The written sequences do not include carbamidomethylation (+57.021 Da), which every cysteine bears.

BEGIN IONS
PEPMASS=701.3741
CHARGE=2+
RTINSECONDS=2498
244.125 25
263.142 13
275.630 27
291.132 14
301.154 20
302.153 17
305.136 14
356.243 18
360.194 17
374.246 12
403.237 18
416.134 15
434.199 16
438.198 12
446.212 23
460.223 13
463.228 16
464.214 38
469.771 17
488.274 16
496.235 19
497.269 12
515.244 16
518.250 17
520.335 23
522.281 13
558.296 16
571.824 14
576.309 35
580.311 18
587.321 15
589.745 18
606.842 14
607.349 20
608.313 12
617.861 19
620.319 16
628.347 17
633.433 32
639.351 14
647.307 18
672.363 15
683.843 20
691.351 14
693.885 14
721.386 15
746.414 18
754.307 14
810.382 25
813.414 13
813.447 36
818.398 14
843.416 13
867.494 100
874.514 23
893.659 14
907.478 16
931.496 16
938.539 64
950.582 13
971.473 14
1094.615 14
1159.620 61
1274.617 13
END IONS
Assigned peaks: b3 at 244.125; b4 at 301.154; internal-LFI at 374.246; b5-18 at 446.212; b5 at 464.214; y8^2 at 469.771; y5 at 633.433; b9-64 at 818.398; y7 at 867.494; y8 at 938.539
Sequences that fit:
1) TAAGYASM(ox)LFIIK, probability 90%
Modified residues: oxidation on M8
Elemental formula: C65H104N14O18S
Calculated mass: 1400.7374 Da
Error: -2.7 ppm
Cleavages seen: 5 of 12
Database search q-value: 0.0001
From protein: Oligopeptide ABC transporter, periplasmic oligopeptide-binding protein (BruAb2_0684, Q577U3)
Stretches of unproven order: T1-A3, S7-M8, L9-K13

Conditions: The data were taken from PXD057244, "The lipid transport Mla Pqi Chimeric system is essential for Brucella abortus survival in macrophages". Material from Brucella abortus was analysed. Cells lysed with DDM buffer and sonicated; avidin blocking; MpcA-StrepTag affinity purification on MagStrep XT beads; FASP tryptic digestion; LC-MS/MS on a timsTOF Pro. The sample: material: cell lysate; extract: Strep-tag affinity pull-down of MpcA (MagStrep XT beads). Proteins were subjected to digestion with trypsin. Acquisition was done on timsTOF Pro.